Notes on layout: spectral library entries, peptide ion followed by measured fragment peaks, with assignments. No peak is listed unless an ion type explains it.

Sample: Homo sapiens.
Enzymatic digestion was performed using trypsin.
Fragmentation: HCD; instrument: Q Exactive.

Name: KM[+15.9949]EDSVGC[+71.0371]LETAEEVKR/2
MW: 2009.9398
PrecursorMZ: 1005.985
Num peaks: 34
175.120 20 y1
212.141 4 b2-CH4SO
276.140 5 b2
303.217 3 y2
341.185 3 b3-CH4SO
402.287 4 y3
456.211 6 b4-CH4SO
520.210 10 b4
531.329 5 y4
642.312 4 b6-CH4SO
660.374 3 y5
706.311 9 b6
731.404 5 y6
832.464 11 y7
868.422 3 y15++
909.928 3 b16-H2O++
941.943 6 y16++
943.483 14 y8-H2O
961.500 12 y8
973.986 100 p-CH4SO++
986.468 3 b9-CH4SO
996.985 11 p-H2O++
997.479 21 p-NH3++
1050.469 3 b9
1074.593 8 y9
1179.518 3 b10
1180.513 3 b10 iso1
1248.634 7 y10
1305.654 30 y11
1404.727 7 y12
1491.756 19 y13
1606.791 7 y14
1735.835 9 y15
1836.867 4 b16
Match confidence: 90%